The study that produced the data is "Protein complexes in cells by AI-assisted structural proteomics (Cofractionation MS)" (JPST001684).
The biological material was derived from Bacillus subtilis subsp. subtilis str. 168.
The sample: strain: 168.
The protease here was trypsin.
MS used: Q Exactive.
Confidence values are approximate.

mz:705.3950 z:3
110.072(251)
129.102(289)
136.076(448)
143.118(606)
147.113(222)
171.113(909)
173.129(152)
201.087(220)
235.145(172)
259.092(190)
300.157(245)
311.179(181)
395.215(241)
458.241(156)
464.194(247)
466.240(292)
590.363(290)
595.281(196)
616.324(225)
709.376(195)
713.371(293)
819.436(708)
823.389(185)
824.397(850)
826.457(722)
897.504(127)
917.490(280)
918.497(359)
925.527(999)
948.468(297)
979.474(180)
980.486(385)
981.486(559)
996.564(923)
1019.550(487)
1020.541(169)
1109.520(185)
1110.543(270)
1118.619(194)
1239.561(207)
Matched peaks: 147.11 is y(1), 590.36 is y(5), 819.44 is y(7), 918.50 is y(8), 1019.55 is y(9), 1118.62 is y(10), 616.32 is b(5), 713.37 is b(6), 826.46 is b(7), 925.53 is b(8), 996.56 is b(9), 129.10 is y(1)-H2O, 143.12 is int VA-CO, 171.11 is int VA, 136.08 is Imm-Y
Match: YRPQAPIVAVTVNDSISRK
Assignment confidence: 99%
Modified residues: none | Elemental formula: C93H156N28O28 | Theoretical neutral mass: 2113.1644 Da | Mass error: -0.6 ppm | Bond coverage: 10 of 18 | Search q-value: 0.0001 | Protein: Pyruvate kinase (pyk, P80885) | Residues: 392-410 | Precursor neutral mass: 2113.163 Da | Order not shown by the fragments: Y1-A5, N13-D14, S15-R18